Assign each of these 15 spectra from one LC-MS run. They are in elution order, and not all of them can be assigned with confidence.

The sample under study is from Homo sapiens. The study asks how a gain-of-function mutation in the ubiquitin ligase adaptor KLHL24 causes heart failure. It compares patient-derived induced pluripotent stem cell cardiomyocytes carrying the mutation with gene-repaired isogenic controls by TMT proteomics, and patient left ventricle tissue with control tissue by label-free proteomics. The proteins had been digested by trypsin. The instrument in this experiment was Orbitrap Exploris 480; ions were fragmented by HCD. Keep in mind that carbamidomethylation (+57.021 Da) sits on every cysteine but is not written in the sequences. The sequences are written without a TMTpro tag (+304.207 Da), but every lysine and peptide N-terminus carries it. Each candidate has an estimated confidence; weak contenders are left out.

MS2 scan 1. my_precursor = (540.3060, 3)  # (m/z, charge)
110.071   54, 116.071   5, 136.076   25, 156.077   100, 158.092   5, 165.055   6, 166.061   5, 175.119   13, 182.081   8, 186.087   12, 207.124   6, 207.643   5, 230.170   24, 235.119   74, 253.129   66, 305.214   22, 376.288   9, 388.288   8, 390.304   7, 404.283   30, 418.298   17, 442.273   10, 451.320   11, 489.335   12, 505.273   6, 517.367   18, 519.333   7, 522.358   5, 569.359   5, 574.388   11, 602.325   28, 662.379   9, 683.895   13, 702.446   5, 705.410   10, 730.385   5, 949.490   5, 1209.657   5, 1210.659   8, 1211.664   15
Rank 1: VIGQGQQPSTAAR picked at isotope +2
Confidence: firm, 98%
Not ruled out: none close
Chemical formula: C62[13C]7H118N20[15N]2O22
Bond coverage: 8 of 12
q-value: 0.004
Peak assignments:
* 158.092 = y1-NH3
* 175.119 = y1
* 305.214 = tag ion
* 376.288 = a1
* 404.283 = b1
* 505.273 = y5
* 517.367 = b2
* 574.388 = b3
* 602.325 = y6
* 702.446 = b4
* 730.385 = y7

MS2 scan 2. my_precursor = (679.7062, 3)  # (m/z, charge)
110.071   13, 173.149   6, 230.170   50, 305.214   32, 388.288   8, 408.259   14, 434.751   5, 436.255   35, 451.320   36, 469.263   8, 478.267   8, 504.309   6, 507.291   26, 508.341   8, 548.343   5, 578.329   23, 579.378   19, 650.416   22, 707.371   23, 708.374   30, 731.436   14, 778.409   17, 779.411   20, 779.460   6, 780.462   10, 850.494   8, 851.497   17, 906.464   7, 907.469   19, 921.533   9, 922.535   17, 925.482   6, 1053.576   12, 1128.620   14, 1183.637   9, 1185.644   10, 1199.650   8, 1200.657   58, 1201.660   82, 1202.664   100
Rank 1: AQINHSIAM[Oxidation]QN[Deamidated]GK
Confidence: fair, 80%
Not ruled out: anything else, speculative, 20%
Peak assignments:
* 110.071 = imm H
* 305.214 = tag ion
* 434.751 = b5^2
* 451.320 = y1
* 469.263 = b6-H2O^2
* 478.267 = b6^2
* 504.309 = b2
* 508.341 = y2
* 731.436 = b4

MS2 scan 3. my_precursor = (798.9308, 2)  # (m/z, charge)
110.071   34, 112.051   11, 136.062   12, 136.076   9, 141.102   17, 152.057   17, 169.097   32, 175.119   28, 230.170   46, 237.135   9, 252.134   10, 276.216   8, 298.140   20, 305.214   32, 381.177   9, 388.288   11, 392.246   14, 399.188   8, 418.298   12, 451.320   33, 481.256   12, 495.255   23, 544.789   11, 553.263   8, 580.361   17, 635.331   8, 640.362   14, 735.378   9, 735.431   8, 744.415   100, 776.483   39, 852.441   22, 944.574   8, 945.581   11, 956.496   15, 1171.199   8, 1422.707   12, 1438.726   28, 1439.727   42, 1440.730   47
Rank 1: SFTPDHVVYAR picked at isotope +1
Confidence: firm, 99%
Not ruled out: none close
Chemical formula: C67[13C]7H111N17[15N]2O20
Bond coverage: 6 of 10
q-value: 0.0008
Peak assignments:
* 110.071 = imm H
* 136.076 = imm Y
* 175.119 = y1
* 305.214 = tag ion
* 392.246 = b1
* 495.255 = b6^2
* 544.789 = b7^2
* 640.362 = b3
* 744.415 = y6
* 852.441 = b5
* 956.496 = y8

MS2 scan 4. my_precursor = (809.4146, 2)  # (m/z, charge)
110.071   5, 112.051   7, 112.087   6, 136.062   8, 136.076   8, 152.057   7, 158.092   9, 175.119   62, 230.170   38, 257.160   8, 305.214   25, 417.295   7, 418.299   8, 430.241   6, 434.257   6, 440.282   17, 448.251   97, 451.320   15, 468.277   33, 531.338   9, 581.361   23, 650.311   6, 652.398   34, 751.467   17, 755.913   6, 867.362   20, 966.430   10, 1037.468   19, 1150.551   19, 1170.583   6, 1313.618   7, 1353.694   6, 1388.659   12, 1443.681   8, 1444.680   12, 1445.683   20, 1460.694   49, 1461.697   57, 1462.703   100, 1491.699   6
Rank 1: YLAVGCSDSSVR
Confidence: firm, 99%
Not ruled out: none close
Chemical formula: C62[13C]7H113N17[15N]2O23S
Bond coverage: 7 of 11
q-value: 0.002
Peak assignments:
* 112.087 = imm R-NH3
* 136.076 = imm Y
* 158.092 = y1-NH3
* 175.119 = y1
* 257.160 = y2-NH3
* 305.214 = tag ion
* 430.241 = y4-H2O
* 440.282 = a1
* 448.251 = y4
* 468.277 = b1
* 581.361 = b2
* 650.311 = y6
* 652.398 = b3
* 751.467 = b4
* 867.362 = y8
* 966.430 = y9
* 1037.468 = y10
* 1150.551 = y11
* 1170.583 = b8

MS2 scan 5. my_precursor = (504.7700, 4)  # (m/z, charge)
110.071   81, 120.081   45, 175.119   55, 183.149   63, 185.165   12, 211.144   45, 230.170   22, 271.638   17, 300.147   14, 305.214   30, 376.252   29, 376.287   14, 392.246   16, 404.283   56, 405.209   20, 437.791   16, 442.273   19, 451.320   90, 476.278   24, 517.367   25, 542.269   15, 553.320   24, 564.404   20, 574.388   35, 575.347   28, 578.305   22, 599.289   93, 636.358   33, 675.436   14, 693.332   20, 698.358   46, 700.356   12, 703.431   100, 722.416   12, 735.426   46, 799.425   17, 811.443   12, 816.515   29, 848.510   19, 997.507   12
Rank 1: SPGVMDNPLVM[Oxidation]HQLR picked at isotope +2
Confidence: fair, 75%
Not ruled out: anything else, speculative, 25%
Peak assignments:
* 110.071 = imm H
* 175.119 = y1
* 305.214 = tag ion
* 392.246 = b1
* 553.320 = y4
* 636.358 = y5-CH4SO
* 700.356 = y5
* 735.426 = y6-CH4SO
* 799.425 = y6
* 848.510 = y7-CH4SO

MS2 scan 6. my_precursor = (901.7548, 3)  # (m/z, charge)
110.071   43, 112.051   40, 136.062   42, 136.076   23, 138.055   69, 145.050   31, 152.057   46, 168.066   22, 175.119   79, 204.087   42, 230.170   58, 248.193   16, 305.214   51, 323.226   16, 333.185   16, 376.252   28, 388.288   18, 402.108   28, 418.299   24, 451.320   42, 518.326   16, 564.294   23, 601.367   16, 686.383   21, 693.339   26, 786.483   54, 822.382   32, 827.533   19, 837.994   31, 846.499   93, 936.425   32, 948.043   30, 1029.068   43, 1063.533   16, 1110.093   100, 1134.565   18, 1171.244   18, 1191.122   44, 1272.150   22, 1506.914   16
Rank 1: GSDEENLDSETSASTESLLEER picked at isotope +1
Confidence: good, 90%
Not ruled out: none close
Chemical formula: C102[13C]7H177N27[15N]2O50
Bond coverage: 7 of 21
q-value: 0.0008
Peak assignments:
* 175.119 = y1
* 305.214 = tag ion
* 564.294 = b3
* 693.339 = b4
* 822.382 = b5
* 936.425 = b6
* 1063.533 = y9
* 1134.565 = y10

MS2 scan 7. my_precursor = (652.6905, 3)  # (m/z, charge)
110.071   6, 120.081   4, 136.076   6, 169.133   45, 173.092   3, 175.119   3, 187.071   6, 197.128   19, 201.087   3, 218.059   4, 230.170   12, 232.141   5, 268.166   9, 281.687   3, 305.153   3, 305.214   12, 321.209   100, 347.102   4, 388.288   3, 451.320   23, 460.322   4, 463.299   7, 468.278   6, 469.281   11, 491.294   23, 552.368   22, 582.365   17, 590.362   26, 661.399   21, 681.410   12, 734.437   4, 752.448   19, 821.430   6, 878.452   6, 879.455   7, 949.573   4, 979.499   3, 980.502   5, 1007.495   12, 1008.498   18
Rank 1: WVACGEPVAETK picked at isotope +1
Confidence: firm, 99%
Not ruled out: none close
Chemical formula: C75[13C]14H141N17[15N]4O25S
Bond coverage: 10 of 11
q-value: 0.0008
Peak assignments:
* 268.166 = internal PVA
* 305.214 = tag ion
* 347.102 = internal CGE
* 451.320 = y1
* 463.299 = a1
* 491.294 = b1
* 552.368 = y2
* 590.362 = b2
* 661.399 = b3
* 681.410 = y3
* 734.437 = y4-H2O
* 752.448 = y4
* 821.430 = b4
* 878.452 = b5
* 879.455 = b5 13C
* 979.499 = a6
* 980.502 = a6 13C
* 1007.495 = b6
* 1008.498 = b6 13C

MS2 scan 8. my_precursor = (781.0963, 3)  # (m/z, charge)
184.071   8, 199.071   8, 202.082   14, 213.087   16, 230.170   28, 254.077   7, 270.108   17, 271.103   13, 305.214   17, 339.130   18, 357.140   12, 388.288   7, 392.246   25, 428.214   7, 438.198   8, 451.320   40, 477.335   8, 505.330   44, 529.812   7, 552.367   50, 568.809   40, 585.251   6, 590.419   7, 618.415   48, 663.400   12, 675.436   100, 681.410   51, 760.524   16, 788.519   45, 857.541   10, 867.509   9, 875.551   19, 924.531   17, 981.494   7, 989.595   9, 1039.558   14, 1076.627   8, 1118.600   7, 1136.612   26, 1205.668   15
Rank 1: SLLGLSNSEPN[Deamidated]GSVETK
Confidence: good, 90%
Not ruled out: none close
Chemical formula: C88[13C]14H171N21[15N]4O36
Bond coverage: 15 of 16
Peak assignments:
* 184.071 = internal SN-H2O
* 202.082 = internal SN
* 213.087 = internal PN[Deamidated]
* 270.108 = internal PN[Deamidated]G
* 305.214 = tag ion
* 357.140 = internal PN[Deamidated]GS
* 392.246 = b1
* 451.320 = y1
* 477.335 = a2
* 505.330 = b2
* 552.367 = y2
* 568.809 = y8^2
* 585.251 = internal PN[Deamidated]GSVE
* 590.419 = a3
* 618.415 = b3
* 663.400 = y3-H2O
* 675.436 = b4
* 681.410 = y3
* 760.524 = a5
* 788.519 = b5
* 857.541 = b6-H2O
* 867.509 = y5
* 875.551 = b6
* 924.531 = y6
* 989.595 = b7
* 1039.558 = y7
* 1076.627 = b8
* 1118.600 = y8-H2O
* 1136.612 = y8
* 1205.668 = b9

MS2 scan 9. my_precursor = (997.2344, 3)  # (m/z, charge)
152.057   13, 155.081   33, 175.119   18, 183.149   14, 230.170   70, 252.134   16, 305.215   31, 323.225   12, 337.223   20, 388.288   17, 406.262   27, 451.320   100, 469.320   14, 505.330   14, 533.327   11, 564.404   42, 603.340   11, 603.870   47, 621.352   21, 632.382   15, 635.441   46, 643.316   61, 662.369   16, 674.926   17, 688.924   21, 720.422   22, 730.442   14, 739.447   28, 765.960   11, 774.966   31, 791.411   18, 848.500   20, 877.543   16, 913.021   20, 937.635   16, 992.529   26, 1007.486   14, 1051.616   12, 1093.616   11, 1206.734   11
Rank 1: TVKGPDGLTAFEATDNQAIK picked at isotope +1
Confidence: firm, 99%
Not ruled out: none close
Chemical formula: C114[13C]21H221N27[15N]6O41
Bond coverage: 15 of 19
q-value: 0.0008
Peak assignments:
* 155.081 = internal GP
* 305.215 = tag ion
* 406.262 = b1
* 451.320 = y1
* 469.320 = b3^2
* 505.330 = b2
* 564.404 = y2
* 603.870 = b6^2
* 632.382 = b7^2
* 635.441 = y3
* 688.924 = b8^2
* 730.442 = b9-H2O^2
* 739.447 = b9^2
* 765.960 = b10-H2O^2
* 774.966 = b10^2
* 848.500 = b11^2
* 877.543 = y5
* 913.021 = b12^2
* 937.635 = b3
* 1093.616 = y7
* 1206.734 = b6

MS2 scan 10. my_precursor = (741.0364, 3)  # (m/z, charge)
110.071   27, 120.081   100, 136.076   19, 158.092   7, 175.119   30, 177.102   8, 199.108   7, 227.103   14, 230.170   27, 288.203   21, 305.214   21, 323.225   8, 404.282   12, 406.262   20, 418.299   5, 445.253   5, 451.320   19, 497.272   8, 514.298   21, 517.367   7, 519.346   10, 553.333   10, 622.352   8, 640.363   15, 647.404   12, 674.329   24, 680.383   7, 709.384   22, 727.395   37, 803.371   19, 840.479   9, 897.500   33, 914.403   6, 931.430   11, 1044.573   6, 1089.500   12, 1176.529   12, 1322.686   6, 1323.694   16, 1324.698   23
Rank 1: TFSSLGFSGTQECPELR picked at isotope +1
Confidence: firm, 99%
Not ruled out: none close
Chemical formula: C90[13C]7H151N23[15N]2O32S
Bond coverage: 14 of 16
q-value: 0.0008
Peak assignments:
* 120.081 = imm F
* 158.092 = y1-NH3
* 175.119 = y1
* 199.108 = internal PE-CO
* 227.103 = internal PE
* 288.203 = y2
* 305.214 = tag ion
* 406.262 = b1
* 497.272 = y4-NH3
* 514.298 = y4
* 553.333 = b2
* 622.352 = b3-H2O
* 640.363 = b3
* 674.329 = y5
* 709.384 = b4-H2O
* 727.395 = b4
* 803.371 = y6
* 840.479 = b5
* 897.500 = b6
* 914.403 = y7-NH3
* 931.430 = y7
* 1044.573 = b7
* 1089.500 = y9
* 1176.529 = y10

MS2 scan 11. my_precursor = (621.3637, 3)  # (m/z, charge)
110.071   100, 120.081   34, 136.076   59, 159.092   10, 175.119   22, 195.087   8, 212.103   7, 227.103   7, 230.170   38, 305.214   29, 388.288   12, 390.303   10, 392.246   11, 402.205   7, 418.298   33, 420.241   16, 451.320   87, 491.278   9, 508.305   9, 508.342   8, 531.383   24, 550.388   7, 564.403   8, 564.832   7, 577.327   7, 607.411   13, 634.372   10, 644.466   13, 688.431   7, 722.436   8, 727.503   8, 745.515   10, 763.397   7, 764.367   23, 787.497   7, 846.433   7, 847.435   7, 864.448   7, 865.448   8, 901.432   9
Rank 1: LILTLTHGTAVCTR picked at isotope +2
Confidence: firm, 99%
Not ruled out: none close
Chemical formula: C75[13C]7H143N21[15N]2O23S
Bond coverage: 7 of 13
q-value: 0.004
Peak assignments:
* 110.071 = imm H
* 175.119 = y1
* 305.214 = tag ion
* 390.303 = a1
* 418.298 = b1
* 531.383 = b2
* 644.466 = b3
* 727.503 = b4-H2O
* 745.515 = b4
* 764.367 = y7
* 901.432 = y8

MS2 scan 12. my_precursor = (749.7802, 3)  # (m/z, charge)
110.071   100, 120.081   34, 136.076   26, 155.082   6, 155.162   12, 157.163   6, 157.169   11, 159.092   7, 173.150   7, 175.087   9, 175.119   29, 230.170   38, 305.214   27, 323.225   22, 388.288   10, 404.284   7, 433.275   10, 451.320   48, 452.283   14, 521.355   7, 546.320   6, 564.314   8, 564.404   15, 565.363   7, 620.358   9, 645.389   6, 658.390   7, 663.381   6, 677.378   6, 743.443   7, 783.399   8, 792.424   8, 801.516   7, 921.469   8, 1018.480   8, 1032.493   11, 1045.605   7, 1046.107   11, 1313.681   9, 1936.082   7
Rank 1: QMVEEIESLKK picked at isotope +1
Confidence: good, 95%
Not ruled out: none close
Chemical formula: C81[13C]21H175N17[15N]6O29S
Bond coverage: 6 of 10
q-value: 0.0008
Peak assignments:
* 305.214 = tag ion
* 433.275 = b1
* 451.320 = y1
* 564.314 = b2
* 663.381 = b3
* 743.443 = p-H2O^3
* 792.424 = b4
* 921.469 = b5

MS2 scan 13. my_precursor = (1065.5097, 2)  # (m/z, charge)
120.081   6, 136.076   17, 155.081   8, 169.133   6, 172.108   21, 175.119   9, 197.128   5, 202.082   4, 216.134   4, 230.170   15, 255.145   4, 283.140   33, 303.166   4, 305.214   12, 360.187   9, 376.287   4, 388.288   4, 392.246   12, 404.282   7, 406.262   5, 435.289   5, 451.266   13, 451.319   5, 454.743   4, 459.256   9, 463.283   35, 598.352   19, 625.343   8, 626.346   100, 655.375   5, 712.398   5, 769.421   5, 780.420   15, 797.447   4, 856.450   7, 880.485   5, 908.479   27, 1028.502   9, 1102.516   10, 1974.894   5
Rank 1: TFSICDTSNFSDYIR
Confidence: fair, 80%
Not ruled out: anything else, speculative, 20%
Peak assignments:
* 120.081 = imm F
* 136.076 = imm Y
* 175.119 = y1
* 305.214 = tag ion
* 406.262 = b1
* 451.266 = y3
* 1028.502 = b6
* 1102.516 = y9

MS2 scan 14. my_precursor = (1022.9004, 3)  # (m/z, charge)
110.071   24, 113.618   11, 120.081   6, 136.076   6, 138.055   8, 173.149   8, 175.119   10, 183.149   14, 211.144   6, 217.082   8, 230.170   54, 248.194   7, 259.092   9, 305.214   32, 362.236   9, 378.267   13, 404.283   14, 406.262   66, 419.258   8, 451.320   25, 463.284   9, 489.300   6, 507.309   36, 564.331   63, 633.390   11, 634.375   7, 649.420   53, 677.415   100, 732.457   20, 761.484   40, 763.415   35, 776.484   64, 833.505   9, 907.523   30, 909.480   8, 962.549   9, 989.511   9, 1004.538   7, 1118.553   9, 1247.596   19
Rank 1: NLTVTETQDAVFTVELTHPNVK picked at isotope +2
Confidence: good, 90%
Not ruled out: none close
Chemical formula: C124[13C]14H224N30[15N]4O43
Bond coverage: 7 of 21
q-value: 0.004
Peak assignments:
* 110.071 = imm H
* 120.081 = imm F
* 305.214 = tag ion
* 419.258 = b1
* 451.320 = y1
* 633.390 = b3
* 732.457 = b4
* 761.484 = y4
* 833.505 = b5
* 962.549 = b6

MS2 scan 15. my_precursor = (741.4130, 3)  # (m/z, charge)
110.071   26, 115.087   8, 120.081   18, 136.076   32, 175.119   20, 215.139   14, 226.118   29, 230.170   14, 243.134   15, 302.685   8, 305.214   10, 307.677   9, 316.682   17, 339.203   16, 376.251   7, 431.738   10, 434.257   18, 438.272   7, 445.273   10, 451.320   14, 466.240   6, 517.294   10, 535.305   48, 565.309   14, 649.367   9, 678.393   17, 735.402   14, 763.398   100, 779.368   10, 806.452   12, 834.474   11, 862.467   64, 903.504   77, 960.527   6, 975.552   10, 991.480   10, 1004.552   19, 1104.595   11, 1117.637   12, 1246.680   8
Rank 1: ETPMVLELTPQIVQYR picked at isotope +1
Confidence: firm, 99%
Not ruled out: none close
Chemical formula: C94[13C]7H166N22[15N]2O29S
Bond coverage: 13 of 15
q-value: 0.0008
Peak assignments:
* 136.076 = imm Y
* 175.119 = y1
* 215.139 = internal LT
* 226.118 = internal PQ
* 243.134 = internal LE
* 305.214 = tag ion
* 339.203 = internal PQI
* 434.257 = b1
* 438.272 = internal PQIV
* 466.240 = y3
* 517.294 = b2-H2O
* 535.305 = b2
* 565.309 = y4
* 678.393 = y5
* 735.402 = p-NH3^3
* 763.398 = b4
* 806.452 = y6
* 834.474 = a5
* 862.467 = b5
* 903.504 = y7
* 975.552 = b6
* 1004.552 = y8
* 1104.595 = b7
* 1117.637 = y9
* 1246.680 = y10